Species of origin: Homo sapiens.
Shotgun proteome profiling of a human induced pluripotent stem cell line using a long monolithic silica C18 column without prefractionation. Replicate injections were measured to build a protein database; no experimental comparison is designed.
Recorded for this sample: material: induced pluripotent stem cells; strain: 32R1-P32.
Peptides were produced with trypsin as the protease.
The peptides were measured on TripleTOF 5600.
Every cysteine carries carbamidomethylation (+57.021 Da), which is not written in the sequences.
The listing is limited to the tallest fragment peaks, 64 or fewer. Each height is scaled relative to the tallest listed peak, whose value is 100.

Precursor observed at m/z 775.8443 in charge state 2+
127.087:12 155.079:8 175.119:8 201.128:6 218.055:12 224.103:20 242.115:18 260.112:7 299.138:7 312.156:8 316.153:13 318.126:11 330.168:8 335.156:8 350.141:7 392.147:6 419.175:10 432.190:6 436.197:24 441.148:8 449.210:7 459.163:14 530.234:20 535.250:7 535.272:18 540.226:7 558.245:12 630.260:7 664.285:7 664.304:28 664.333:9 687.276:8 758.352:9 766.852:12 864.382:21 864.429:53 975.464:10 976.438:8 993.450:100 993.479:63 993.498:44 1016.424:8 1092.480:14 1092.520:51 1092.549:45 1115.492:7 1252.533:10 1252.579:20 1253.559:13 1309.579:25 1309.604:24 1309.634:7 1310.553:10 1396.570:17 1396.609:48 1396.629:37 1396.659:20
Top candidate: GPSGCVESLEVTCR
Assignment confidence: 99%
Modifications: only the fixed ones
Molecular formula: C61H103N19O24S2
Theoretical neutral mass: 1549.6865 Da
Precursor error: -8.0 ppm
Bonds covered: 11 of 13
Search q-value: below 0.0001
Residues the ladder does not order: G1-P2, S8-L9
Fragment assignments: {"127.09": "a2", "155.08": "b2", "175.12": "y1", "224.10": "b3-H2O", "242.12": "b3", "299.14": "b4", "312.16": "internal ESL-H2O", "316.15": "internal VES", "318.13": "y2-NH3", "330.17": "internal ESL", "335.16": "y2", "419.18": "y3-NH3", "436.20": "y3", "441.15": "b5-H2O", "459.16": "b5", "535.27": "y4", "540.23": "b6-H2O", "558.25": "b6", "630.26": "internal PSGCVE", "664.30": "y5", "687.28": "b7", "766.85": "parent-H2O++", "864.43": "y7", "975.46": "y8-H2O", "976.44": "y8-NH3", "993.48": "y8", "1016.42": "b10", "1092.55": "y9", "1115.49": "b11", "1252.58": "y10", "1309.58": "y11", "1396.63": "y12"}